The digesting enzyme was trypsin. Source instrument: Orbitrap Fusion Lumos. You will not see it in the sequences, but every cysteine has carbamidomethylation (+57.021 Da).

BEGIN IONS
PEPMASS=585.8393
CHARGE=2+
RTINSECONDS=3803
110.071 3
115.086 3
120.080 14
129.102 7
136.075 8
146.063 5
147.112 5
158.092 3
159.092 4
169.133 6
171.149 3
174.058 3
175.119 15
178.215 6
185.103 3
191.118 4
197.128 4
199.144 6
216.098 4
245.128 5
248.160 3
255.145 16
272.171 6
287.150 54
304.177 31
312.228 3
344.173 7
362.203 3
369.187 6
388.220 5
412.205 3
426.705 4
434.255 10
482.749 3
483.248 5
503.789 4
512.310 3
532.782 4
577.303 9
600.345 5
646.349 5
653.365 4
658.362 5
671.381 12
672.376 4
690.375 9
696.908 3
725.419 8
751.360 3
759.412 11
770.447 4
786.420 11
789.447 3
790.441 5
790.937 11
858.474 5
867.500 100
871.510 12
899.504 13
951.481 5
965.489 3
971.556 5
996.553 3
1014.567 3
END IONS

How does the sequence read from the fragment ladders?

Precursor (2+) at m/z 585.8393: neutral mass 1169.664 Da.

y fragments, read from the C-terminus, starting with one water and one proton (19.018):
y1 175.119: +156.101 = R
y2 272.171: +97.052 = P
y? 600.345: +328.174 = a stretch of undetermined residues
y? 671.381: +71.036 = A
y? 770.447: +99.066 = V
y? 867.500: +97.053 = P
From the last y ion to the intact peptide (MH+): 303.17 = a gap that could be F + R

For the b series, read from the N-terminus and start from a proton (1.007):
b2 304.177: +303.170 = a gap that could be F + R
b? 658.362: +354.185 = a stretch of undetermined residues
b? 786.420: +128.058 = Q
b? 899.504: +113.084 = L/I
b? 996.553: +97.049 = P
Step from the last b ion to MH+ less water: 156.11 = R

Given the precursor mass, the b ion at 658.362 and the y ion at 600.345 break bonds that are 87.03 apart: S

Combined: {303.170}PVASQLPR. These steps give only the mass of each gap. Mass does not tell L from I, so L stands for either.

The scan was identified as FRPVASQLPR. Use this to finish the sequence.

303.170 Da is FR, whose residues add up to 303.170.
Whole peptide: calculated 1169.667 Da, measured 1169.664.

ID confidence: secure, 99%
Peak identities: immonium F = 120.080, y1-NH3 = 158.092, int. PV-CO = 169.133, y1 = 175.119, int. PV = 197.128, int. SQ = 216.098, y2-NH3 = 255.145, y2 = 272.171, b2-NH3 = 287.150, b2 = 304.177, y8^2 = 434.255, y9-NH3^2 = 503.789, y9^2 = 512.310, y5 = 600.345, y6-H2O = 653.365, b6 = 658.362, y6 = 671.381, y7 = 770.447, b7 = 786.420, y8 = 867.500, a8 = 871.510, b8 = 899.504, b9 = 996.553